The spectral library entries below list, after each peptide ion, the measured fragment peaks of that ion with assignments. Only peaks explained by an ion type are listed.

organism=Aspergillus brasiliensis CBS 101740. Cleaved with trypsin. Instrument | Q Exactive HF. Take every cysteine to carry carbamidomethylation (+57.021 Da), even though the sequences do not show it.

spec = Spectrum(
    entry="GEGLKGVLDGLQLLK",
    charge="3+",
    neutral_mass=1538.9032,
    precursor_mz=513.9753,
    ms2=[(129.102, 100, "y(1)-H2O"), (130.086, 17, "y(1)-NH3"), (147.113, 43, "y(1)"), (159.076, 58, "a(2)"), (187.071, 37, "b(2)"), (229.118, 10, "internal LD"), (242.150, 13, "internal LQ"), (260.197, 20, "y(2)"), (286.137, 16, "internal LDG"), (299.170, 17, "internal GLQ"), (373.280, 13, "y(3)"), (414.200, 20, "internal DGLQ"), (484.315, 13, "y(4)-NH3"), (501.335, 21, "y(4)"), (623.350, 15, "b(7)-H2O"), (641.357, 50, "b(7)"), (671.443, 39, "y(6)"), (786.482, 50, "y(7)"), (1055.658, 19, "y(10)")]
)
Certainty: 99%

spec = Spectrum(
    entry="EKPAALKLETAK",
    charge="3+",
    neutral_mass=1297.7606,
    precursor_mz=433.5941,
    ms2=[(129.102, 100, "y(1)-H2O"), (130.086, 11, "y(1)-NH3"), (147.113, 19, "y(1)"), (169.097, 12, "b(3)-H2O++"), (240.134, 34, "b(2)-H2O"), (319.196, 6, "y(3)"), (353.218, 5, "internal PAAL"), (427.921, 5, "precursor-NH3+++"), (521.318, 27, "y(10)++"), (561.322, 13, "y(5)"), (689.409, 6, "y(6)"), (873.547, 7, "y(8)"), (944.565, 7, "y(9)")]
)
Certainty: 99%

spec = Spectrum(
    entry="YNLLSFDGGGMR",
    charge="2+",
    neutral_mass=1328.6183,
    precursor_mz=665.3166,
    ms2=[(120.081, 30, "F immonium"), (136.075, 60, "Y immonium"), (175.119, 21, "y(1)"), (278.113, 100, "b(2)"), (391.195, 13, "b(3)"), (477.222, 45, "y(5)"), (739.315, 17, "y(7)"), (826.348, 69, "y(8)"), (939.434, 24, "y(9)")]
)
Certainty: 99%

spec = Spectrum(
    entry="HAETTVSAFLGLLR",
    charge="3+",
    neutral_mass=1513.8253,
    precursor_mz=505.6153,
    ms2=[(120.081, 76, "F immonium"), (175.119, 25, "y(1)"), (209.103, 10, "b(2)"), (271.176, 7, "y(2)-NH3"), (354.668, 28, "b(7)-H2O++"), (390.186, 10, "b(8)-H2O++"), (439.191, 8, "b(4)"), (441.282, 10, "y(4)-NH3"), (458.308, 100, "y(4)"), (522.229, 26, "b(5)-H2O"), (540.238, 17, "b(5)"), (571.392, 45, "y(5)"), (621.289, 8, "b(6)-H2O"), (708.327, 23, "b(7)-H2O"), (718.455, 39, "y(6)"), (779.367, 10, "b(8)-H2O"), (789.497, 15, "y(7)"), (797.371, 18, "b(8)"), (876.526, 24, "y(8)")]
)
Certainty: 99%